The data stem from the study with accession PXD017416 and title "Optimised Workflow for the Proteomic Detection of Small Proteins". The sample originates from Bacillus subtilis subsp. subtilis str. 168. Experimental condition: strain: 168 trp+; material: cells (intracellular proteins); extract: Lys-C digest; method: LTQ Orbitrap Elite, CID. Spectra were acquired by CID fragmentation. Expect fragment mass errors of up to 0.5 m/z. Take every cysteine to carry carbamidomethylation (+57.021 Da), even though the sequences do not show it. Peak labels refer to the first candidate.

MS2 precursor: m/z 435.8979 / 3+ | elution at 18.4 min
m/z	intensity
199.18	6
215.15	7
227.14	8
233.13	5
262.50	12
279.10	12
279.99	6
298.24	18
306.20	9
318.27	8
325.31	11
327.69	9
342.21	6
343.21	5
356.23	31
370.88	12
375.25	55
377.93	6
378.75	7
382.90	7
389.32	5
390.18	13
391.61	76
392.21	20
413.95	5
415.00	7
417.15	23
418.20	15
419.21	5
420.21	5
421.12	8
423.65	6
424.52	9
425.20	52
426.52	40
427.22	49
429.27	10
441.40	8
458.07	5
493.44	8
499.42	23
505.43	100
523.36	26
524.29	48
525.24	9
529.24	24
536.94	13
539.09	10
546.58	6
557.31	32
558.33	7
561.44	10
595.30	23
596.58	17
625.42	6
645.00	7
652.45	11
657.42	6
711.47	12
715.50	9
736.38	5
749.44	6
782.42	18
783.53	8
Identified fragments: 425.20 is y3 +YDK, 524.29 is y4 +V, 595.30 is y5 +A, 298.24 is y5²⁺, 652.45 is y6 +G, 749.44 is y7 +P, 375.25 is y7²⁺, 561.44 is y10²⁺ +RTD, 557.31 is b5, 279.10 is b5²⁺, 327.69 is b6²⁺ +P, 711.47 is b7 +G, 356.23 is b7²⁺, 782.42 is b8 +A, 391.61 is b8²⁺, 441.40 is b9²⁺ +V, 525.24 is y4 M+1, 558.33 is b5 M+1, 783.53 is b8 M+1
ID: ALRTDPGAVYDK (99%)
Theoretical neutral mass: 1304.6725 Da; Backbone bonds with an ion: 6 of 11; Protein match: 3-isopropylmalate dehydratase large subunit (leuC, P80858); Residues: 264-275; Species: Bacillus subtilis